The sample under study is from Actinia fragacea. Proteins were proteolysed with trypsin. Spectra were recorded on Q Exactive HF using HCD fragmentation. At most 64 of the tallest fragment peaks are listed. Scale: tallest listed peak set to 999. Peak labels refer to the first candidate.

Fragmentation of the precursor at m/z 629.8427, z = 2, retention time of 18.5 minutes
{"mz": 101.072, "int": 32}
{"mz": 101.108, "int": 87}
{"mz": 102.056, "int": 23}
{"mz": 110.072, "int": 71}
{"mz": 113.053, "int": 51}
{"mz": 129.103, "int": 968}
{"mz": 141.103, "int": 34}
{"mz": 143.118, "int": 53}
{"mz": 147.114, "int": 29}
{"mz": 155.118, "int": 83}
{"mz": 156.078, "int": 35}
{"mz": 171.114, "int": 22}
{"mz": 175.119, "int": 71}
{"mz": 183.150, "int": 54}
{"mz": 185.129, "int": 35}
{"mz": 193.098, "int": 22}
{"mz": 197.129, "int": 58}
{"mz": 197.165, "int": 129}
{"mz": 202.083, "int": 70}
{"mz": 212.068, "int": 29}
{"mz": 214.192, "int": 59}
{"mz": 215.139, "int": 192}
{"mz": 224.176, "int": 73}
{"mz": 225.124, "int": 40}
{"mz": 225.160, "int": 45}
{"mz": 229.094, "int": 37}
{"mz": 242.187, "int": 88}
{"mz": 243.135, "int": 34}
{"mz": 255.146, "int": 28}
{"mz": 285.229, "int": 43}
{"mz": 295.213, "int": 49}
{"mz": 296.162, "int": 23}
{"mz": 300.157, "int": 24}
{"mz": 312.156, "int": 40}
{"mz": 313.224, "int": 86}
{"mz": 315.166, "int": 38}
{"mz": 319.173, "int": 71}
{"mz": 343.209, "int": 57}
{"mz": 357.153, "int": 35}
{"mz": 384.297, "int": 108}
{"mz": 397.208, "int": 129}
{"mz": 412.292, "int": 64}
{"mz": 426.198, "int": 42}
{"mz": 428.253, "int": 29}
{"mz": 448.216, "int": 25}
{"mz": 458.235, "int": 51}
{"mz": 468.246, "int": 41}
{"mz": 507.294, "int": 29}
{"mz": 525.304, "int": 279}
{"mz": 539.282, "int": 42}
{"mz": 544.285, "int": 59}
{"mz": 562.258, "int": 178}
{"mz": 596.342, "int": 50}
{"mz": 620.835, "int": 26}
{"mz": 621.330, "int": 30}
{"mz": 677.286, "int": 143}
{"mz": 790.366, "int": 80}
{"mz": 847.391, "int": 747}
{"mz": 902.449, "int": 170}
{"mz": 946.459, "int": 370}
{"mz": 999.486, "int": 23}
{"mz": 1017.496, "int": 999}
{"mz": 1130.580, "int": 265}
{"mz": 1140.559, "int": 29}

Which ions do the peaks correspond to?
- y1, 175.119
- y3, 319.173
- y4, 448.216
- y5, 562.258
- y6, 677.286
- y7, 790.366
- y8, 847.391
- y9, 946.459
- y10, 1017.496
- y11, 1130.580
- b2, 242.187
- b3, 313.224
- b4, 412.292
- y10-H2O, 999.486
- b2-H2O, 224.176
- b2-NH3, 225.160
- b3-H2O, 295.213
- a1, 101.108
- a2, 214.192
- a3, 285.229
- a4, 384.297
- precursor-H2O²⁺, 620.835
- precursor-NH3²⁺, 621.330
- int. AV-CO, 143.118
- int. AV, 171.114
- int. IA, 185.129
- Imm-E, 102.056

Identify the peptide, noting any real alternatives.
KIAVGIDNESGR [99%]

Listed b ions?
b2, b3 and b4.

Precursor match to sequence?
Using the theoretical m/z of 629.8411, one obtains an error of +2.5 ppm.

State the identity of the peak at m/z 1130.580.
m/z 1130.580 is y11: the last 11 residues (IAVGIDNESGR), charge 1+.